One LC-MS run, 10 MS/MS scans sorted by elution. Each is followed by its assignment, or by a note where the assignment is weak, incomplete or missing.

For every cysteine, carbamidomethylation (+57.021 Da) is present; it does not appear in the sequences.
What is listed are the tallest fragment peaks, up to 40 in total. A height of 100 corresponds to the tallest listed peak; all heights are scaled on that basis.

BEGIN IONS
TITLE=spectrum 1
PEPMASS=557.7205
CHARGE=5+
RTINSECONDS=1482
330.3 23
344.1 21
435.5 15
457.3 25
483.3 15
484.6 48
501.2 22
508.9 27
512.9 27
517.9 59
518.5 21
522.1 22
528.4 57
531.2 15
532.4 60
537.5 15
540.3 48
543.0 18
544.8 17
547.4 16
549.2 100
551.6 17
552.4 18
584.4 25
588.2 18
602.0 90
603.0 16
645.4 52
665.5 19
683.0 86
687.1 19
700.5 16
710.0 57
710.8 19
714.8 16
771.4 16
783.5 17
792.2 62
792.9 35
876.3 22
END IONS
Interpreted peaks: y4 457.3, b9²⁺ 517.9, y14³⁺ 528.4, b11²⁺ 602.0, y12²⁺ 687.1, y20³⁺ 710.0, b14²⁺ 771.4, y14²⁺ 792.2, y16²⁺ 876.3
Sequence: KCRVNSAAFPAPIEKTISKTKGRPK, probability 90%
Measured neutral mass: 2783.566 Da

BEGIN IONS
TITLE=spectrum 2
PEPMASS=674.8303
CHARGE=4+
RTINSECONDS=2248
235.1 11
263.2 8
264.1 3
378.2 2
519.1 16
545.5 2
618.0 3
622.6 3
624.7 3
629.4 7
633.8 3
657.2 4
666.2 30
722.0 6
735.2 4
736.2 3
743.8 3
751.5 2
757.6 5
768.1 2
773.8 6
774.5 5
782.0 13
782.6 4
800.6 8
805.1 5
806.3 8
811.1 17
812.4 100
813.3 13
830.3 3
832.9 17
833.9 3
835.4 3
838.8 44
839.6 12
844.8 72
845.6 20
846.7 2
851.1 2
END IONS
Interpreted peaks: a2 235.1, b2 263.2, b3 378.2, b20³⁺ 782.0, b21³⁺ 811.1, y21³⁺ 812.4, y14-H2O²⁺ 832.9, b22³⁺ 844.8, y22³⁺ 845.6
Sequence: YVDGVEVHN(deam)AKTKPREEQFNSTF, probability 45%; alternatively YVDGVEVHNAKTKPREEQFN(deam)STF, probability 20%; alternatively YVDGVEVHNAKTKPREEQ(deam)FNSTF, probability 10%
These differ only in where the modification sits.
Measured neutral mass: 2695.292 Da

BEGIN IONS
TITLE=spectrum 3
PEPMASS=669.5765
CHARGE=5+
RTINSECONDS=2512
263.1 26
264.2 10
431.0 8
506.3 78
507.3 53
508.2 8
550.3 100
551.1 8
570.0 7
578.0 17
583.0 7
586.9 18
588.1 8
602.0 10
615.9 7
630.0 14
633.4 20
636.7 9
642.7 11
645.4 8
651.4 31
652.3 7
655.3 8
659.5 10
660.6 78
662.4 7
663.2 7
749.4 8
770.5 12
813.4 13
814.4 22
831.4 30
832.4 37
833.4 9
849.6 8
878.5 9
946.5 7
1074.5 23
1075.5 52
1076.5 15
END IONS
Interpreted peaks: y2-H2O 263.1, y4 506.3, b11²⁺ 602.0, y21³⁺ 770.5
Sequence: KCRVNSAAFPAPIEKTISKTKGRPKAPQVY selected as M+1, probability 30%
Measured neutral mass: 3342.846 Da (M+1 peak)

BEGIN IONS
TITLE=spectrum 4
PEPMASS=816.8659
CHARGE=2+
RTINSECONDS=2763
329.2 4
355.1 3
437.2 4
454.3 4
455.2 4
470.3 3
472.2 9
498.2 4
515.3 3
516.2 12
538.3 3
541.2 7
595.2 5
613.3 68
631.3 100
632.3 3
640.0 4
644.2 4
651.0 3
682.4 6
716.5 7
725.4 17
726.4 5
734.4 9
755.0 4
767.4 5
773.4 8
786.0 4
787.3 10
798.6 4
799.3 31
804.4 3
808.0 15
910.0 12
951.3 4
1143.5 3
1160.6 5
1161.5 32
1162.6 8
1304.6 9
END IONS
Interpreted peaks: y2 329.2, b4-H2O 454.3, b4 472.2, a5 541.2, b6 682.4, b13-H2O²⁺ 725.4, b13²⁺ 734.4, y7-NH3 787.3, y7 804.4, precursor-H2O²⁺ 808.0, y8 951.3, b10 1160.6, y10 1161.5, y10 M+1 1162.6, b12 1304.6
Sequence: KNTQPIM(ox)N(deam)TN(deam)GSYF, probability 85%
Measured neutral mass: 1631.717 Da

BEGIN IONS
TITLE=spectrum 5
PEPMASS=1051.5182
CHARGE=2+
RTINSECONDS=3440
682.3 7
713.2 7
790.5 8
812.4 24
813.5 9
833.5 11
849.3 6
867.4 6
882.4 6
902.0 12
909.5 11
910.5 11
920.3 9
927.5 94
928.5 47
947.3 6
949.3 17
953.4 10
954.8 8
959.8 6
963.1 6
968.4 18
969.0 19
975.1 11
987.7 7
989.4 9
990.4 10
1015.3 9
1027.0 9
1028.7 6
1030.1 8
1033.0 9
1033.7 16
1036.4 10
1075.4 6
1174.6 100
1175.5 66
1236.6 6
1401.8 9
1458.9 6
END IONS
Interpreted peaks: y5 682.3, b6 713.2, b7 812.4, b7 M+1 813.5, b8-H2O 909.5, b8 927.5, b8 M+1 928.5, y8 949.3, b17²⁺ 968.4, y10 1174.6, y10 M+1 1175.5, b13-H2O 1401.8
Sequence: SSCHKLVDPQGPLKDCIF selected as M+1, probability 90%
Taxon: Homo sapiens
Measured neutral mass: 2101.022 Da (M+1 peak)

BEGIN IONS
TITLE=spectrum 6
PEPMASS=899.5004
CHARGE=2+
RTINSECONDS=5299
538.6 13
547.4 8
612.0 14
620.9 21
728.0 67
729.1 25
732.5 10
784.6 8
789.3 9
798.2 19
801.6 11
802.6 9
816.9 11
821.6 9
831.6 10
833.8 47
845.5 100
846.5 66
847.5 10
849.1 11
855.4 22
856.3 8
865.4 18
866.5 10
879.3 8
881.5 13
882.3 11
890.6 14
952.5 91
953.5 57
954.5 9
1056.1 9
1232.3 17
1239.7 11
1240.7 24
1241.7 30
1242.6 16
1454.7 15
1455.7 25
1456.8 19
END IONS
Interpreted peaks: b6 732.5, b14²⁺ 798.2, b15²⁺ 833.8, b7 845.5, b7 M+1 846.5, y8 855.4, y8 M+1 856.3, y9 952.5, y9 M+1 953.5
Sequence: RPEVHLLPPPSEELAL selected as M+1, probability 90%
Measured neutral mass: 1796.986 Da (M+1 peak)

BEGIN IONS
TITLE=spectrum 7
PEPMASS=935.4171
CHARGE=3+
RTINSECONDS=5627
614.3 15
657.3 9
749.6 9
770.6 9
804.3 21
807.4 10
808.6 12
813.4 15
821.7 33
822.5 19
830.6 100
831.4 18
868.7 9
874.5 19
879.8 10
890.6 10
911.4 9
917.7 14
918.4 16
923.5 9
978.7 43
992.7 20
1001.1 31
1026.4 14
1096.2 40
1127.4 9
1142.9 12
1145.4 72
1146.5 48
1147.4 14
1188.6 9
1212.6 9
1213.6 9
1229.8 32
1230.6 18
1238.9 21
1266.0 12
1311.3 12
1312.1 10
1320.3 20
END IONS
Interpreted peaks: b5 614.3, y7 804.3, b14-H2O²⁺ 821.7, b14²⁺ 830.6, y15²⁺ 890.6, b8 911.4, y8-NH3 918.4, b17²⁺ 1001.1, y19²⁺ 1096.2, y10-H2O 1127.4, y10 1145.4, y10 M+1 1146.5, y21²⁺ or b10 1188.6, b22-H2O²⁺ 1229.8, b22²⁺ 1238.9, b23²⁺ 1320.3
Sequence: QWNGQPAENYKNTQPIMN(deam)TN(deam)GSYF, probability 75%
Measured neutral mass: 2803.229 Da

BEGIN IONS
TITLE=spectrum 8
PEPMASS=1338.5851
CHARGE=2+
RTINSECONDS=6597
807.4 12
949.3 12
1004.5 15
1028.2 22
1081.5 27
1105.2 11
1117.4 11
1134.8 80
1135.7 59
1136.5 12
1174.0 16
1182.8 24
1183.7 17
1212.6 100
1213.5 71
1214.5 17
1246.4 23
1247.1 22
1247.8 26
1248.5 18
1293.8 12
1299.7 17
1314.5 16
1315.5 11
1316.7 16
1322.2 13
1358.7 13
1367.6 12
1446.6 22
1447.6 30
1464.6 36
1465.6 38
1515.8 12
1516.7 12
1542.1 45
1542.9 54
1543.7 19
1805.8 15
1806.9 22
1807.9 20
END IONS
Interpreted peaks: b10-NH3 1117.4, b22²⁺ 1182.8, y11 1212.6, y11 M+1 1213.5, b13-H2O 1446.6, b13-NH3 1447.6, b13 1464.6, b13 M+1 1465.6, y14 1542.9
Sequence: ESN(deam)GQPENNYKTTPPMLDSDGSFF, probability 40%; alternatively ESNGQPEN(deam)NYKTTPPMLDSDGSFF, probability 10%; alternatively ESNGQ(deam)PENNYKTTPPMLDSDGSFF, probability 5%
These differ only in where the modification sits.
Measured neutral mass: 2675.156 Da

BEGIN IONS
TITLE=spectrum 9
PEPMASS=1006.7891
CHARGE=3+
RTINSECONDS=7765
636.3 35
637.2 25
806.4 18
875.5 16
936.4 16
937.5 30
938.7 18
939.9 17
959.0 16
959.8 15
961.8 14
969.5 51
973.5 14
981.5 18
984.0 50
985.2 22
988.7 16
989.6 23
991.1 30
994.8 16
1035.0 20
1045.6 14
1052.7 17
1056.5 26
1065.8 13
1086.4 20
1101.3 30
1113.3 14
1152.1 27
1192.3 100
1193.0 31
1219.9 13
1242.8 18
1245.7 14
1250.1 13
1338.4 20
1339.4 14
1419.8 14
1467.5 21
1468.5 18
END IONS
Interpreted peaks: y5 636.3, b7 806.4, y8 936.4, b8 969.5, b17-H2O²⁺ 989.6, b21²⁺ 1192.3, y11 1338.4, y11 M+1 1339.4, y12 1467.5, y12 M+1 1468.5
Sequence: TCLVKGFYPSDIAVEWESN(deam)GQPENNY, probability 70%; alternatively TCLVKGFYPSDIAVEWESNGQ(deam)PENNY, probability 10%
These differ only in where the modification sits.
Measured neutral mass: 3017.345 Da

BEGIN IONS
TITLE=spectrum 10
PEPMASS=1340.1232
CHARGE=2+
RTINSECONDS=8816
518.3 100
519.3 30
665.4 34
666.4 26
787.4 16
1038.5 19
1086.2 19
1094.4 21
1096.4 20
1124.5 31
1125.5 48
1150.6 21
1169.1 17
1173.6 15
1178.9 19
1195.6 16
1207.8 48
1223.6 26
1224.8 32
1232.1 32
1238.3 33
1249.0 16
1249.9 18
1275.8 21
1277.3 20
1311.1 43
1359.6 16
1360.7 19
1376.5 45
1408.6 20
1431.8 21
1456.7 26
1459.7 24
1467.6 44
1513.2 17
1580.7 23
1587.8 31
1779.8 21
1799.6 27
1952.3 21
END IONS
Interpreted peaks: y4 518.3, y4 M+1 519.3, y5 665.4, b7 787.4, y9 1124.5, y19²⁺ 1125.5, y10 1223.6, b22²⁺ 1238.3, b13 1456.7, y15 1779.8
Sequence: SNLDEDIIAEENIVSRSEFPESW, probability 90%
Taxon: Homo sapiens
Measured neutral mass: 2678.232 Da

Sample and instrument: The biological source of the sample is Homo sapiens. Conditions of this sample: method: Orbitrap Fusion Lumos, chymotrypsin digest, CID. Cleaved with chymotrypsin. How were the ions fragmented? By CID. Fragment masses are of low resolution, good to about 0.5 m/z.